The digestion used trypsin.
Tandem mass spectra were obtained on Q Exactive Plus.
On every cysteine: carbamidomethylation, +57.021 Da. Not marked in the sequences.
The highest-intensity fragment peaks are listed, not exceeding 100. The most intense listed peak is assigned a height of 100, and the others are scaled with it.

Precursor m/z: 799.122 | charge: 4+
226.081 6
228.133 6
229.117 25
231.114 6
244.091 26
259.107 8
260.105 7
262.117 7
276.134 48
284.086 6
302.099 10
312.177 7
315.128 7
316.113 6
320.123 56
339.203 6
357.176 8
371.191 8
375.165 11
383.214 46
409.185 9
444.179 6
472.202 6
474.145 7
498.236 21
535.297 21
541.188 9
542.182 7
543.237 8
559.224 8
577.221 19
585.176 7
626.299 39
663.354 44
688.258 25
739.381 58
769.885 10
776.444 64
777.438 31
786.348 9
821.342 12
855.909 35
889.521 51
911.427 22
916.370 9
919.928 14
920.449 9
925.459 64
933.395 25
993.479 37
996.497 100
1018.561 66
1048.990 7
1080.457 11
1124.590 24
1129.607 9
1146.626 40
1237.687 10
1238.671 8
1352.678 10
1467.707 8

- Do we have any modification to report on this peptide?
  No.

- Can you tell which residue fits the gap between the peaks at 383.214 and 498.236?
  Gap 115.022: aspartate (D), residue mass 115.027.

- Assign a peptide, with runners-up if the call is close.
  DLQDAENFFQFQGDADDLKAWLQDAHR 0.99

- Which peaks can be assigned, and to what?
  * 229.117 = b(2)
* 244.091 = internal-QD
* 262.117 = internal-NF
* 276.134 = internal-FQ
* 302.099 = internal-DAD
* 312.177 = y(2)
* 315.128 = internal-QDA
* 316.113 = internal-DAE
* 357.176 = b(3)
* 383.214 = y(3)
* 409.185 = internal-NFF
* 472.202 = b(4)
* 498.236 = y(4)
* 543.237 = b(5)
* 626.299 = y(5)
* 739.381 = y(6)
* 769.885 = y(13)^2
* 855.909 = y(15)^2
* 911.427 = y(16)-NH3^2
* 916.370 = b(8)-NH3
* 925.459 = y(7)
* 933.395 = b(8)
* 993.479 = y(17)^2
* 996.497 = y(8)
* 1048.990 = y(18)-NH3^2
* 1080.457 = b(9)
* 1124.590 = y(9)

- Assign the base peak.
  What appears at m/z 996.497 is y(8), namely the last 8 residues (AWLQDAHR), charge 1+.

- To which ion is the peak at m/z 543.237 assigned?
  Peak m/z 543.237 -> b(5): the first 5 residues (DLQDA), charge 1+.

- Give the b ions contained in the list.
  b2, b3, b4, b5, b8 and b9.